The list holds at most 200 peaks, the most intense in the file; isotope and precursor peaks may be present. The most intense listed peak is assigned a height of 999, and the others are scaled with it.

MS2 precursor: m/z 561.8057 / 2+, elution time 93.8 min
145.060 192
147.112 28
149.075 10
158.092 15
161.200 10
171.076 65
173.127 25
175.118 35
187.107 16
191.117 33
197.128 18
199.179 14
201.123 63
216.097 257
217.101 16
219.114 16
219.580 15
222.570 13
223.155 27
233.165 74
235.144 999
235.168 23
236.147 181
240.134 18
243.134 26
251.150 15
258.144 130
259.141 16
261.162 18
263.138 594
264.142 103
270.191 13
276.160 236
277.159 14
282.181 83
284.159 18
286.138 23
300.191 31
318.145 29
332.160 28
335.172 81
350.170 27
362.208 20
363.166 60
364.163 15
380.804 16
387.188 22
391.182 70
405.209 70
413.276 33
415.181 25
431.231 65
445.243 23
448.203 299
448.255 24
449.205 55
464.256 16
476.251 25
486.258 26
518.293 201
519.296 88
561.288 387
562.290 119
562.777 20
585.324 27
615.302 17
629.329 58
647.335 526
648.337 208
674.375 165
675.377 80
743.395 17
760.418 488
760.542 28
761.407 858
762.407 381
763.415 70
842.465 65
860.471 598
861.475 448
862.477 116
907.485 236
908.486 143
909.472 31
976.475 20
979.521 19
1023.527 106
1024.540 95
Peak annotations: 147.11 [y1]; 173.13 [internal-SI-28]; 187.11 [internal-VS]; 201.12 [internal-SI]; 235.14 [a2]; 236.15 [a2+i]; 258.14 [y2-18]; 263.14 [b2]; 264.14 [b2+i]; 276.16 [y2]; 282.18 [internal-VSI-18]; 286.14 [internal-LGD]; 300.19 [internal-VSI]; 332.16 [internal-YVS-18]; 350.17 [internal-YVS]; 362.21 [b3]; 391.18 [y3]; 413.28 [internal-VSIL]; 415.18 [internal-LGDE]; 431.23 [b4-18]; 448.20 [y4]; 449.21 [y4+i]; 674.38 [y6]; 675.38 [y6+i]; 743.40 [y7-18]; 761.41 [y7]; 762.41 [y7+i]; 763.42 [y7+2i]; 842.47 [y8-18]; 860.47 [y8]; 861.48 [y8+i]; 862.48 [y8+2i]; 1023.53 [y9]
Proposed peptide: VYVSILGDEK
Assignment confidence: very high, 99%
Theoretical neutral mass: 1121.5968 Da; Taxon: Bdellovibrio bacteriovorus; Residues whose order the peaks leave open: none

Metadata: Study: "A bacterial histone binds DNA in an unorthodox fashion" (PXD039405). Sample conditions: organism: Bdellovibrio bacteriovorus; material: cells; extract: whole cell extract; method: Q Exactive, HCD, 120 min gradient. Protease for the digest: trypsin. MS2 fragmentation method: HCD.